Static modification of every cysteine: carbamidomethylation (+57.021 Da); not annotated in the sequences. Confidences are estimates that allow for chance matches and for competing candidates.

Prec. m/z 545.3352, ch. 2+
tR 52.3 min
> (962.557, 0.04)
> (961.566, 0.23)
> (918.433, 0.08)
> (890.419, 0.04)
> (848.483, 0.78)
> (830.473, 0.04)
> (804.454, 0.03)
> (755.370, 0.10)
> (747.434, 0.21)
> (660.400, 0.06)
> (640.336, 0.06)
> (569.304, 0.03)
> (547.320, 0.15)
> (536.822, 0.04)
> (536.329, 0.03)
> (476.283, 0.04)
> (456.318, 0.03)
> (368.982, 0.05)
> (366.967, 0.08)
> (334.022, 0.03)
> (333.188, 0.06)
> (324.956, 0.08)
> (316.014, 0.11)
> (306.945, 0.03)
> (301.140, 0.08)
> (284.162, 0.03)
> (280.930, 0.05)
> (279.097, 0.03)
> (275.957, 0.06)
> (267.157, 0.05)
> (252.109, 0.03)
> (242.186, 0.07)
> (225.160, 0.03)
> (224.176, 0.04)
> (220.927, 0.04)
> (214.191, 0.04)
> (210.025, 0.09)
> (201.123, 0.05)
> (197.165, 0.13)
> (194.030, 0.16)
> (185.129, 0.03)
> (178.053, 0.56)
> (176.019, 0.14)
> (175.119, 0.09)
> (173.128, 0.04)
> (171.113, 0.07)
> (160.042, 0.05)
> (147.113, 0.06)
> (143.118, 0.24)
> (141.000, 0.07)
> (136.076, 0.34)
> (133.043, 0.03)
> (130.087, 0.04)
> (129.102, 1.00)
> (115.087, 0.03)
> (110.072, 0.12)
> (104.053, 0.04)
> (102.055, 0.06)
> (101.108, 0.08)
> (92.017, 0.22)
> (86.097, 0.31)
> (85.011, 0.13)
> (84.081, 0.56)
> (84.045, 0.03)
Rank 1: KITSIALSTR
Match confidence: very high
PTMs: none
Molecular formula: C47H88N14O15
Precursor mass error: +0.4 ppm
Intensity explained: 36%
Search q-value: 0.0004
Neutral mass: 1088.656 Da
Annotated peaks: y1 at 175.119; y4 at 476.283; y5 at 547.320; y6 at 660.400; y7 at 747.434; y8 at 848.483; y9 at 961.566; b2 at 242.186; y8-H2O at 830.473; b2-H2O at 224.176; b2-NH3 at 225.160; a1 at 101.108; a2 at 214.191; precursor-H2O^2+ at 536.329; precursor-NH3^2+ at 536.822; immonium K-NH3 at 84.081; immonium L/I at 86.097

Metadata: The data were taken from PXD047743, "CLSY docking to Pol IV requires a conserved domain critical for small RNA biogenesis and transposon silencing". Sample organism: Arabidopsis thaliana. Conditions of this sample: material: flowers, immunoprecipitated. The peptides result from digestion with trypsin. The data come from Q Exactive.